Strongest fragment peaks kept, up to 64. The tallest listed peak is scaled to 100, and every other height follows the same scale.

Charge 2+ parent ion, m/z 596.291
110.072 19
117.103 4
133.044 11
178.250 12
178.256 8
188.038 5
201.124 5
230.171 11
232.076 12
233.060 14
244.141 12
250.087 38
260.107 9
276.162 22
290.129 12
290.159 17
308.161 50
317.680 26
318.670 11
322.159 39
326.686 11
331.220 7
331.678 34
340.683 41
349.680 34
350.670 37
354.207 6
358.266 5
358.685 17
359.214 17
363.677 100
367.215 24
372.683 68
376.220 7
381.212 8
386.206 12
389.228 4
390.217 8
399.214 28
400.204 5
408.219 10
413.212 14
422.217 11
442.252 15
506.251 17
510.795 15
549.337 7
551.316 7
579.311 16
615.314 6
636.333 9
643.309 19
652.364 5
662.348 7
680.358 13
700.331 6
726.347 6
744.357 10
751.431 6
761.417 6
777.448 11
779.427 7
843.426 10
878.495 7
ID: [+229.1629]-EM[+15.9949]HTVVC[+57.0215]A (99%)
Share of listed intensity explained: 41% | Protein match: Uncharacterized protein (Dhaf_4753, B8FYZ6) | Residues: 59-66 | Precursor neutral mass: 1190.567 Da
Interpreted peaks:
110.072 19 Imm-H
117.103 4 ?
133.044 11 Imm-C(cam)
178.250 12 ?
178.256 8 ?
188.038 5 ?
201.124 5 ?
230.171 11 cleaved tag
232.076 12 y2-18
233.060 14 ?
244.141 12 ?
250.087 38 y2
260.107 9 ?
276.162 22 ?
290.129 12 ?
290.159 17 ?
308.161 50 ?
317.680 26 ?
318.670 11 ?
322.159 39 ?
326.686 11 ?
331.220 7 a1
331.678 34 ?
340.683 41 ?
349.680 34 ?
350.670 37 ?
354.207 6 ?
358.266 5 ?
358.685 17 ?
359.214 17 b1
363.677 100 b4-18^2
367.215 24 ?
372.683 68 b4^2
376.220 7 ?
381.212 8 ?
386.206 12 ?
389.228 4 ?
390.217 8 ?
399.214 28 ?
400.204 5 ?
408.219 10 ?
413.212 14 b5-18^2
422.217 11 b5^2
442.252 15 b2-64
506.251 17 b2
510.795 15 ?
549.337 7 ?
551.316 7 ?
579.311 16 b3-64
615.314 6 a3
636.333 9 ?
643.309 19 b3
652.364 5 ?
662.348 7 ?
680.358 13 b4-64
700.331 6 ?
726.347 6 b4-18
744.357 10 b4
751.431 6 ?
761.417 6 ?
777.448 11 ?
779.427 7 b5-64
843.426 10 b5
878.495 7 b6-64

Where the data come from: Material from Desulfitobacterium hafniense DCB-2 was analysed. Experimental condition: strain: DCB-2; material: cells; extract: OFF-Gel peptide fraction; fraction: 04. The digestion used trypsin. Fragmentation: HCD; instrument: Orbitrap Fusion Lumos.